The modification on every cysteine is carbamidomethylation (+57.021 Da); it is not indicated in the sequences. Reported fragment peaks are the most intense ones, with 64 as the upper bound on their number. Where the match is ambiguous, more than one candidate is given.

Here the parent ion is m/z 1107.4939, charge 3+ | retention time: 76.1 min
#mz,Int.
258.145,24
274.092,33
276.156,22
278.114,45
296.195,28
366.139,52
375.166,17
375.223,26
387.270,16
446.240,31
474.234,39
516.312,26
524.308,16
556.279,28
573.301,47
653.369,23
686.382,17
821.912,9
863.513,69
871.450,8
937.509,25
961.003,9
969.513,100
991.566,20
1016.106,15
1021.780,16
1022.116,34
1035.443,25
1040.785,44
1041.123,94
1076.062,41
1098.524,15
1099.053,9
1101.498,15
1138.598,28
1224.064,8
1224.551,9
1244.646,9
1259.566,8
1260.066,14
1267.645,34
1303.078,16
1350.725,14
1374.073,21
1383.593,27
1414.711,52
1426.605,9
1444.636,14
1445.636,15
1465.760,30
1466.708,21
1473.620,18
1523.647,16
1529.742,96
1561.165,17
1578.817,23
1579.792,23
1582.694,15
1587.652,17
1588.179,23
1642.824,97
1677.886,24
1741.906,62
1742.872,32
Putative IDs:
1. SLGPNSCSANGPGLYLIHGPNLYCYSDVEK, carrying a calcium ion in place of two protons (+37.947 Da) at an undetermined site (prob. 0.40)
Interpreted peaks:
* 258.145 = b3+
* 276.156 = y2+
* 375.223 = y3+
* 556.279 = b6+
* 1021.780 = y27+++
* 1022.116 = y27+++ M+1
* 1040.785 = y28+++
* 1041.123 = y28+++ M+1
* 1101.498 = prec-H2O+++
* 1224.064 = y21++
* 1259.566 = y22++
* 1260.066 = y22++ M+1
* 1303.078 = y23++
* 1374.073 = y24-H2O++
* 1426.605 = y25++
* 1473.620 = b27++
* 1523.647 = y27-NH3++

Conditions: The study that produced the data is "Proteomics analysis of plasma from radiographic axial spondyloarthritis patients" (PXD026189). The material is from Homo sapiens. Conditions of this sample: material: depleted plasma; time: baseline; treatment: none (pre-treatment); clinical group: axial spondyloarthritis, responder. Digestion enzyme: trypsin. Acquisition instrument: Q Exactive HF.